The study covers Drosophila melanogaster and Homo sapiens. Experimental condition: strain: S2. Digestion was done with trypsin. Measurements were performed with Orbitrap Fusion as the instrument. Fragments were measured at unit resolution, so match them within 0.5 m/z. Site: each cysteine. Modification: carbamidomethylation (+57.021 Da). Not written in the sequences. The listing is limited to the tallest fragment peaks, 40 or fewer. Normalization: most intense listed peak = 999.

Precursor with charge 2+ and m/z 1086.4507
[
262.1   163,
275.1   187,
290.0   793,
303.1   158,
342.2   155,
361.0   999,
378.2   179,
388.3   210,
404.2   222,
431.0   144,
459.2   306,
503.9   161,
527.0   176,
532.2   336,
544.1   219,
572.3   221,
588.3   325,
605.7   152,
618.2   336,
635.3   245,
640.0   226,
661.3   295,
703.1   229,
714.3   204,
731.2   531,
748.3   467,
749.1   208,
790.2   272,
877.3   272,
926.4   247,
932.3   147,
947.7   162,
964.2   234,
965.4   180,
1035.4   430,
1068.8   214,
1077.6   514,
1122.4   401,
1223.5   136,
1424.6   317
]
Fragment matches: 303.1 -> y3 +GAR; 404.2 -> y4 +T; 532.2 -> y5 +Q; 661.3 -> y6 +E; 790.2 -> y7 +E; 877.3 -> y8 +S; 964.2 -> y9 +S; 1035.4 -> y10 +A; 1122.4 -> y11 +S; 1223.5 -> y12 +T; 1424.6 -> y15 +GGS; 290.0 -> b2 +CE; 361.0 -> b3 +A; 748.3 -> b6 +CNI; 731.2 -> b6-17; 932.3 -> b9-17; 262.1 -> a2; 1077.6 -> prec-18(2+); 749.1 -> b6 isotope; 965.4 -> y9 isotope
Ranking:
* CEACNIGGSTSASSEEQTGAR (0.99)
Modified residues: only the fixed ones | Elemental formula: C81H134N28O38S2 | Backbone bonds with an ion: 13 of 20 | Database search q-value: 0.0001 | From protein: EG:100G10.6 protein (Lint-O, O76866) | Location: 236-256 | Measured neutral mass: 2170.887 Da | Order not shown by the fragments: C1-E2, C4-I6, G7-S9, G19-R21